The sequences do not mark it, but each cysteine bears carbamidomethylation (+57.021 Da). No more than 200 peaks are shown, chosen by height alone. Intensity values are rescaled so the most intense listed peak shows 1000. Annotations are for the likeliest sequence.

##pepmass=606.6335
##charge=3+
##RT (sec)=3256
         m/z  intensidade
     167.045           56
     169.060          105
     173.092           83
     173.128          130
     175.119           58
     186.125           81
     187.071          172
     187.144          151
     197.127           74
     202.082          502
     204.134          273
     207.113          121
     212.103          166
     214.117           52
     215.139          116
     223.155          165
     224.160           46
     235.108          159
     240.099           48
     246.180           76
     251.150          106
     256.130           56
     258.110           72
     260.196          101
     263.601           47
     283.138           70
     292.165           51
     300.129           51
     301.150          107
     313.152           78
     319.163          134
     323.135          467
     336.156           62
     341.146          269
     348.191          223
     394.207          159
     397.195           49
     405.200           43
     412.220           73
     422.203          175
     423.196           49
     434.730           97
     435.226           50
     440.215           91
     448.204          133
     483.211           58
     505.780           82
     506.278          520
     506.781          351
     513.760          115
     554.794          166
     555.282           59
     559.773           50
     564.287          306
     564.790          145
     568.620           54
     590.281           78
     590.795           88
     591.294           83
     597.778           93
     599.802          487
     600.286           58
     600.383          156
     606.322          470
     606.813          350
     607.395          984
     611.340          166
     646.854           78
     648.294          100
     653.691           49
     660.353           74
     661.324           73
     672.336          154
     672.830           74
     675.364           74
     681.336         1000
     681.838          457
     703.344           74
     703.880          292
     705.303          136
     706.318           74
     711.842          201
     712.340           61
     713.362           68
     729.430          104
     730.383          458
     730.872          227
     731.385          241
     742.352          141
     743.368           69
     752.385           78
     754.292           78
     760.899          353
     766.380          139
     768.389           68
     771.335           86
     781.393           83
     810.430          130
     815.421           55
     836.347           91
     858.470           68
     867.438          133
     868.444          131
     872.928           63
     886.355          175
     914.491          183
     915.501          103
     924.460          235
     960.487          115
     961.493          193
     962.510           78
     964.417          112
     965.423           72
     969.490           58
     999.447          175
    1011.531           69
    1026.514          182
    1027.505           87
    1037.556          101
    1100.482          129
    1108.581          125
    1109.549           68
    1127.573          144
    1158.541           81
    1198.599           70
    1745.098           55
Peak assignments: y1 +R (175.12), y5 (600.38), y6 +E (729.43), y7 +E (858.47), y11++ (661.32), y12++ +T (711.84), y13++ +L (768.39), b2 +NP (212.10), b3 +A (283.14), y9-NH3++ (559.77), y12++ isotope (712.34)
Top candidate: NPALTGENYEEPSLKR 90%
Mods: none; Elemental formula: C78H124N22O28; Calculated mass: 1816.8955 Da; From protein: tRNA (guanine(37)-N1)-methyltransferase (Trmt5, A0A8C2QKM2); Location: 474-489
Likely also present: EGATVYATGTHALVEDGK (3+), giving b2 (187.07), y2 (204.13), b3 (258.11), y3 (319.16), y4 (448.20), y6 (660.35), y11 (1127.57)

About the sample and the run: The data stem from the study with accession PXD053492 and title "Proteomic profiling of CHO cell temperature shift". This sample is of Cricetulus griseus origin. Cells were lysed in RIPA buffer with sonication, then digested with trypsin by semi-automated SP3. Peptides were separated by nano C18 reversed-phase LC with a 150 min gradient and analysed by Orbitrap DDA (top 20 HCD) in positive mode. Recorded for this sample: strain: CHO-K1 (monoclonal antibody producing); material: cells; medium: SFM-II; treatment: temperature shift to 31 °C. Digestion of the proteins employed trypsin. Fragment spectra were generated by HCD and measured on Orbitrap Eclipse.